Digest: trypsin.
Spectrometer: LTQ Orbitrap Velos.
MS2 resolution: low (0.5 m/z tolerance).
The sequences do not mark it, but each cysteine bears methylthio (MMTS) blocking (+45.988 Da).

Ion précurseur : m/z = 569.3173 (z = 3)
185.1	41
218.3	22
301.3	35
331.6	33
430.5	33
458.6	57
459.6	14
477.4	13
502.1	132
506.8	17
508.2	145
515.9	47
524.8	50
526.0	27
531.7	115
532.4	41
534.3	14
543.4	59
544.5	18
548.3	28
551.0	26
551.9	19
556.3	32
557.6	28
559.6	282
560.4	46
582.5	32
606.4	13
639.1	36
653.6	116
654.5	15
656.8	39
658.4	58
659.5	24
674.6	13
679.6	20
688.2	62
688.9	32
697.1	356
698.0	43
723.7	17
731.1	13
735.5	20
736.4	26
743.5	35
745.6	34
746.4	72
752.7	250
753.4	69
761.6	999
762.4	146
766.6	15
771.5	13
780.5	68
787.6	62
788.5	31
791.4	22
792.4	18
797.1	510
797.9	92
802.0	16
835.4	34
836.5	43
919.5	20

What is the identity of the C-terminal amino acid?
K, that is, lysine.

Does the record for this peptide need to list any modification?
No, none.

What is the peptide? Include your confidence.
{"LAESFKDKEDIVIAK": "99%"}

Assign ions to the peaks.
* 218.3 = y2
* 543.4 = y5
* 787.6 = y7
* 653.6 = y11^2
* 697.1 = y12^2
* 761.6 = y13^2
* 508.2 = y13^3
* 797.1 = y14^2
* 531.7 = y14^3
* 185.1 = b2
* 548.3 = b5
* 791.4 = b7
* 919.5 = b8
* 524.8 = b9^2
* 582.5 = b10^2
* 780.5 = b14^2
* 752.7 = y13-H2O^2
* 502.1 = y13-H2O^3
* 544.5 = y5+i
* 788.5 = y7+i

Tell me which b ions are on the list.
b2, b5, b7, b8, b9, b10 and b14.

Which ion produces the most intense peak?
That peak, m/z 761.6, is y13^2: the last 13 residues (ESFKDKEDIVIAK), charge 2+.

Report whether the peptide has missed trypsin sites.
The chain stayed uncut after K6 and K8, which makes 2.